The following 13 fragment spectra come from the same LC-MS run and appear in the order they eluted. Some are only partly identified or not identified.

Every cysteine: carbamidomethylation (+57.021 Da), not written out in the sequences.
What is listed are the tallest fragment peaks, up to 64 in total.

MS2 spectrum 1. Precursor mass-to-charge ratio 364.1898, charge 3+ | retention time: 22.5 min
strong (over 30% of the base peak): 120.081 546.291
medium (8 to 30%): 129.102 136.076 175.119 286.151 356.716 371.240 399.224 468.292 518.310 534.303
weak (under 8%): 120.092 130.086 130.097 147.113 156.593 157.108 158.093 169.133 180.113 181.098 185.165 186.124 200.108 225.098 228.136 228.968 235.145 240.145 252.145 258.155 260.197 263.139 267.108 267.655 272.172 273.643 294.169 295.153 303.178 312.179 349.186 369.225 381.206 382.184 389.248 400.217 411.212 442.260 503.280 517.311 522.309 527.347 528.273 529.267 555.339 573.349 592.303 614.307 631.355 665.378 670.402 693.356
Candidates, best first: none found

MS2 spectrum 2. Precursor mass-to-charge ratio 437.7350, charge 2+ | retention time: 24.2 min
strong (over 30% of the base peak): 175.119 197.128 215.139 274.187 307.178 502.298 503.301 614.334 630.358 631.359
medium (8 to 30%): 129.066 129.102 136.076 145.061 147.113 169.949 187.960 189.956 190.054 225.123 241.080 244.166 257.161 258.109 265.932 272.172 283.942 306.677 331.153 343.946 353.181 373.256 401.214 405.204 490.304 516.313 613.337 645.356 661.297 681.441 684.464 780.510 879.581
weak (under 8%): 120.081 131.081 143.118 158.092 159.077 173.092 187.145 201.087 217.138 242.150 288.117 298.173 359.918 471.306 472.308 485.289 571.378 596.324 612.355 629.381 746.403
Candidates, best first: {"GATEELVR": "moderate"}
Annotated peaks:
- b2+, 129.07
- y1-NH3+, 158.09
- y1+, 175.12
- y2-NH3+, 257.16
- y2+, 274.19
- y4+, 516.31
- y5+, 645.36
- y6+, 746.40

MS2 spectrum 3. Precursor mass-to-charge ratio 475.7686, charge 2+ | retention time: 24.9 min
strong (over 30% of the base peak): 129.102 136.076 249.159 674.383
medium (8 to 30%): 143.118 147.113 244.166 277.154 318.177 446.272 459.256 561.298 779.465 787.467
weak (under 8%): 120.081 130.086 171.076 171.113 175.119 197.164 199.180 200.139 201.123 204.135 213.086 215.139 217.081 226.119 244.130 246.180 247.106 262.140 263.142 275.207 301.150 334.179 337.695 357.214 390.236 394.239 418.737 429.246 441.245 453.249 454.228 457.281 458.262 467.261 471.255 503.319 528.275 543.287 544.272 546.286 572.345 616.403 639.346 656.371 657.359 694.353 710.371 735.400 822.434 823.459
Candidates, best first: {"KDLGDKFK": "moderate"}
Annotated peaks:
- immonium F, 120.08
- y1-H2O+, 129.10
- y1-NH3+, 130.09
- y1+, 147.11
- b2-H2O+, 226.12
- b2+, 244.13
- y2-NH3+, 277.15
- b3+, 357.21
- parent-NH3++, 467.26
- b6-H2O+, 639.35
- b6+, 657.36
- y7+, 822.43

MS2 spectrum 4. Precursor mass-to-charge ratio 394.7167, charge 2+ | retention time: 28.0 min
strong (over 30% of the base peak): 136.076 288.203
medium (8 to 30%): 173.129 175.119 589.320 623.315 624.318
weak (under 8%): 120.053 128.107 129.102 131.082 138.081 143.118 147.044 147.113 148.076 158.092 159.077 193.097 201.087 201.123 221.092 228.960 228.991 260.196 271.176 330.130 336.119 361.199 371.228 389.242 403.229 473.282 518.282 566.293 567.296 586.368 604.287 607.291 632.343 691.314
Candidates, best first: {"DSLNALR": "moderate"}
Annotated peaks:
- y1-NH3+, 158.09
- y1+, 175.12
- y2-NH3+, 271.18
- y2+, 288.20
- y4+, 473.28
- y5+, 586.37

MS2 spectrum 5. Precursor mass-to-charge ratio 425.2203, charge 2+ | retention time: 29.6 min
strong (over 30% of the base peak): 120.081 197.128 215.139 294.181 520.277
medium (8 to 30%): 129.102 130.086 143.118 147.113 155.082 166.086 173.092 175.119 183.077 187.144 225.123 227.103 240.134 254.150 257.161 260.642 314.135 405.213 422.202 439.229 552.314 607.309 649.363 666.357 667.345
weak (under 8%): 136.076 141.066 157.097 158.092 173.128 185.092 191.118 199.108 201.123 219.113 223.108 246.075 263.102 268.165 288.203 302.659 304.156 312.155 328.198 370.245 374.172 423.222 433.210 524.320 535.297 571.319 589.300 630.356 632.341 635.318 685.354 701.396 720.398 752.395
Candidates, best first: {"ELSPEFK": "very strong"}
Mass error: -2.3 ppm
Explained intensity: 50%
Order not shown by the fragments: none
Annotated peaks:
- immonium F, 120.08
- y1-H2O+, 129.10
- y1-NH3+, 130.09
- y1+, 147.11
- int SP-CO, 157.10
- int LS-CO, 173.13
- int SP, 185.09
- int PE-CO, 199.11
- int LS, 201.12
- a2+, 215.14
- b2-H2O+, 225.12
- int PE, 227.10
- y4++, 260.64
- y2+, 294.18
- y5++, 304.16
- b3-H2O+, 312.16
- int SPE, 314.14
- int PEF, 374.17
- y3-H2O+, 405.21
- y3+, 423.22
- y4+, 520.28
- y5-H2O+, 589.30
- y5+, 607.31
- y6+, 720.40

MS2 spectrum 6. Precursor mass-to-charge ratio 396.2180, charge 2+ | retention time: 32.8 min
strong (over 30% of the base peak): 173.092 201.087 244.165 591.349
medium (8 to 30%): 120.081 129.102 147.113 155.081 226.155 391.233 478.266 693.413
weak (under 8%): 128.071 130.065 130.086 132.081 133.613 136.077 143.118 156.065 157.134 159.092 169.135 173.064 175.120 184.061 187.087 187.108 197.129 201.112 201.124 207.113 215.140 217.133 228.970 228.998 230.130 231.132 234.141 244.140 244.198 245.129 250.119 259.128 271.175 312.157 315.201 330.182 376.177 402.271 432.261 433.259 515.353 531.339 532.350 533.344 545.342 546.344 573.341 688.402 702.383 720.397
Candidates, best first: {"AEISFPK": "strong"}
Mass error: -1.3 ppm
Explained intensity: 73%
Order not shown by the fragments: none
Annotated peaks:
- immonium F, 120.08
- y1-H2O+, 129.10
- y1-NH3+, 130.09
- y1+, 147.11
- a2+, 173.09
- b2+, 201.09
- int IS, 201.12
- int FP-CO, 217.13
- y2-H2O+, 226.16
- y2+, 244.17
- int FP, 245.13
- y3+, 391.23
- y4+, 478.27
- y5-H2O+, 573.34
- y5+, 591.35
- y6-H2O+, 702.38
- y6+, 720.40

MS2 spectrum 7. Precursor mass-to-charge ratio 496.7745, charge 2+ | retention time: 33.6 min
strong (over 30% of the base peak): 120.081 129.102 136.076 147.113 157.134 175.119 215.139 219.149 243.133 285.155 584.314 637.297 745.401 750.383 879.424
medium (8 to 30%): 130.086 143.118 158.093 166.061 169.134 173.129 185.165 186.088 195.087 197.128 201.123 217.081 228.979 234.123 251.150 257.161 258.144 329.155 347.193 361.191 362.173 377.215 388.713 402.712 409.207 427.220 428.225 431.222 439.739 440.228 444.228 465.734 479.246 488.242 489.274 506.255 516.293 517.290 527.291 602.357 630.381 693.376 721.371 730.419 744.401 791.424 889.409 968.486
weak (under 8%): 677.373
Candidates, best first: unidentified
A peptide near this m/z would explain some peaks: IELMETTR, charge 2, m/z 496.76; its peaks: y1+ 175.12, b2+ 243.13, y3+ 377.22, y4+ 506.26, y5+ 637.30, y6+ 750.38, y7+ 879.42

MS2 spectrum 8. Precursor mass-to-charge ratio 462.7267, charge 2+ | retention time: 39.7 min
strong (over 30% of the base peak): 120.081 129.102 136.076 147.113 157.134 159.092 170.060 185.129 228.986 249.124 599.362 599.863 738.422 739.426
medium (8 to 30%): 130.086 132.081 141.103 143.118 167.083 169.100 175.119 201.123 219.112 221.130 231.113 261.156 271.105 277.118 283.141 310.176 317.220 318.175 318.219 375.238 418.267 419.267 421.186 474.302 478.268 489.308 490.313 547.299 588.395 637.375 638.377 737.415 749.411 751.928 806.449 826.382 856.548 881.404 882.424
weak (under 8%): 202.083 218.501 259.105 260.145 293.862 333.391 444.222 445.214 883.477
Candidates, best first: none found

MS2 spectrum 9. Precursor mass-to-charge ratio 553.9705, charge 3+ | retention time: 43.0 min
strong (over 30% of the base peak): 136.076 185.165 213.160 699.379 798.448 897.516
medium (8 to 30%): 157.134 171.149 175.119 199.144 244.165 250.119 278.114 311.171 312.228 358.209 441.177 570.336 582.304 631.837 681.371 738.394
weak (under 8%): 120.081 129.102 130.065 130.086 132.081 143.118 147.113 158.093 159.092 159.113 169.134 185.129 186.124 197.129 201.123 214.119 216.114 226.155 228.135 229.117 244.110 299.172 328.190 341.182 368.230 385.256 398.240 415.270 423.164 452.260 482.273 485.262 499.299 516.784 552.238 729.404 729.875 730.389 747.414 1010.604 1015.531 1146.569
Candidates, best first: no confident match

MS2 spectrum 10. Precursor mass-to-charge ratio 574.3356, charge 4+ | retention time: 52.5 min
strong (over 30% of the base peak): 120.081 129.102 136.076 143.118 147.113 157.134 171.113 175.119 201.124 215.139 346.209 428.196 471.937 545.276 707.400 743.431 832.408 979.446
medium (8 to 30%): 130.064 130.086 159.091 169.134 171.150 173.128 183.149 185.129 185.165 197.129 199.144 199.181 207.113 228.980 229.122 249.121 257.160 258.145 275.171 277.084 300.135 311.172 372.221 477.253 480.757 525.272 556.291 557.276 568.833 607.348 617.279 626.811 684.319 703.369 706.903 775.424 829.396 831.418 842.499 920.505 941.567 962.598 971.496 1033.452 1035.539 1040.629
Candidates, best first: {"VASSKLPLDTEIVVVPLKEEK": "strong"}
Mass error: -0.5 ppm
Explained intensity: 24%
Order not shown by the fragments: V1-A2, S4-I12, P16-E20
Annotated peaks:
- y1-H2O+, 129.10
- y1-NH3+, 130.09
- a2+, 143.12
- y1+, 147.11
- b2+, 171.11
- b3+, 258.15
- y6++, 372.22
- y6+, 743.43
- y7+, 842.50
- y8+, 941.57
- y9+, 1040.63

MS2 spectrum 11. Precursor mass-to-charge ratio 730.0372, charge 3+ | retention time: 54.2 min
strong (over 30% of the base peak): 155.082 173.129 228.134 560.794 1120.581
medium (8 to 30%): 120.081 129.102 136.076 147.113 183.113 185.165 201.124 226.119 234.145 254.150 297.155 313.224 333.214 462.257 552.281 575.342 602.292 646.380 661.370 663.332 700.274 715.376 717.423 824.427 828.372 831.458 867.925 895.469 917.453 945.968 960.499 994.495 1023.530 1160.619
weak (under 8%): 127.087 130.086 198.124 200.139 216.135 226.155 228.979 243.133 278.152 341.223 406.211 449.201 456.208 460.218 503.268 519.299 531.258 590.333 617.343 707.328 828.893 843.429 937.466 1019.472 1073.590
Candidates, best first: unknown

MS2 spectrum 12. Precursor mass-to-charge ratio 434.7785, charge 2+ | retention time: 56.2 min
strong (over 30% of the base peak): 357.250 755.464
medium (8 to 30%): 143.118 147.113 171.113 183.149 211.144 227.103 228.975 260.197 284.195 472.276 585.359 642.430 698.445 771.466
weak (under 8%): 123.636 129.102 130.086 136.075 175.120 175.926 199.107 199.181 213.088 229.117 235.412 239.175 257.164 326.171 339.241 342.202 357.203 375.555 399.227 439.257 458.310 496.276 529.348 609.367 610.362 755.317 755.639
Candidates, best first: {"LGLLDPLK": "very strong"}
Mass error: -0.6 ppm
Explained intensity: 80%
Order not shown by the fragments: none
Annotated peaks:
- y1-H2O+, 129.10
- y1-NH3+, 130.09
- a2+, 143.12
- y1+, 147.11
- b2+, 171.11
- int PL-CO, 183.15
- int PL, 211.14
- int DP, 213.09
- int LD, 229.12
- y2+, 260.20
- b3+, 284.20
- int LDP, 326.17
- y3-H2O+, 339.24
- int LLD, 342.20
- y3+, 357.25
- int LLDP, 439.26
- y4+, 472.28
- y5+, 585.36
- b6+, 609.37
- y6+, 698.45
- y7+, 755.46

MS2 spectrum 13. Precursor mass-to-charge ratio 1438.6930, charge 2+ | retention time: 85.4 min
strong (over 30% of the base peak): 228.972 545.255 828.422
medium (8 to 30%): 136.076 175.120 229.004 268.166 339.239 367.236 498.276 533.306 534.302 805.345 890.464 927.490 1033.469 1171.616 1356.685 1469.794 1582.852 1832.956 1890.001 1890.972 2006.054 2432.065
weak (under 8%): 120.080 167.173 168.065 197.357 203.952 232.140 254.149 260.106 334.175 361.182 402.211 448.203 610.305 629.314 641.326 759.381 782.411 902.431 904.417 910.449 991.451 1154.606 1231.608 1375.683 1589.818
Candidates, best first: unknown

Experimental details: Sample details: organism: Metallosphaera javensis; material: whole cells; treatment: none (host monoculture). Protease for the digest: trypsin. Peptides were fragmented with HCD and the spectra were recorded on Orbitrap Exploris 480.